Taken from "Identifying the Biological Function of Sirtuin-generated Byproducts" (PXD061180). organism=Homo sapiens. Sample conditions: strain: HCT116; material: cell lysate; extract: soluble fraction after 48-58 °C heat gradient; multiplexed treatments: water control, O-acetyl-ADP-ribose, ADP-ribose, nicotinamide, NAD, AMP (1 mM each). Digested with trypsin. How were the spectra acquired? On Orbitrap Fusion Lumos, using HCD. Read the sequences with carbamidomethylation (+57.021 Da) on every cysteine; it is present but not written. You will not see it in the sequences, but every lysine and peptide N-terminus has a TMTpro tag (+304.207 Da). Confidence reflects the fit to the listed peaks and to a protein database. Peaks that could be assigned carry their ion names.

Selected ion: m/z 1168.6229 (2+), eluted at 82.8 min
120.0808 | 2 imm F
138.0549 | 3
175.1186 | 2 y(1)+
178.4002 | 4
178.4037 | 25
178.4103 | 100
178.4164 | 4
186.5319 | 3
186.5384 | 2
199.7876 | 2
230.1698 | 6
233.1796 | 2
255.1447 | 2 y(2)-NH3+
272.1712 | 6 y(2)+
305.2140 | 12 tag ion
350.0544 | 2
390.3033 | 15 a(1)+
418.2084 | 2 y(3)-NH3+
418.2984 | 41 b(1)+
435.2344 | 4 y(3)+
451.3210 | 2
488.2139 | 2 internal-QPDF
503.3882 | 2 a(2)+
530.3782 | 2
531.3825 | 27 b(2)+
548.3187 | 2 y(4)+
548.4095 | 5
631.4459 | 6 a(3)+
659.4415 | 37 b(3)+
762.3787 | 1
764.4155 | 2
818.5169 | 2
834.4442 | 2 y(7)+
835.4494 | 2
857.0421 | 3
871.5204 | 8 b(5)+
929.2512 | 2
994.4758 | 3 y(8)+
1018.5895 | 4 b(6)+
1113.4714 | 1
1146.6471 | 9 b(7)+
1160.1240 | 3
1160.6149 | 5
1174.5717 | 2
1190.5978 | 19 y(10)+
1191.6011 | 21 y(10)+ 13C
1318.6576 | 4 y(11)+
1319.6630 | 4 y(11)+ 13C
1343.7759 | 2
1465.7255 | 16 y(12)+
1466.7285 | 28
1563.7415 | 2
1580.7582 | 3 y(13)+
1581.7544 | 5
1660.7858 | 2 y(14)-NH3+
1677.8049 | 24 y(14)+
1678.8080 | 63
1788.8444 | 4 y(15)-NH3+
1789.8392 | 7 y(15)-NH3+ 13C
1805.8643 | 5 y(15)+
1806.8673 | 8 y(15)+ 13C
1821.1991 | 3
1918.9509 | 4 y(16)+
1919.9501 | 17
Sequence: LLQPDFQPVCASQLYPR (99%)
Modifications: only the fixed ones; Molecular formula: C100[13C]7H167N25[15N]2O29S; Bonds covered: 13 of 16; Species: Homo sapiens; Precursor neutral mass: 2335.231 Da; Residues the ladder does not order: P8-V9, A11-Q13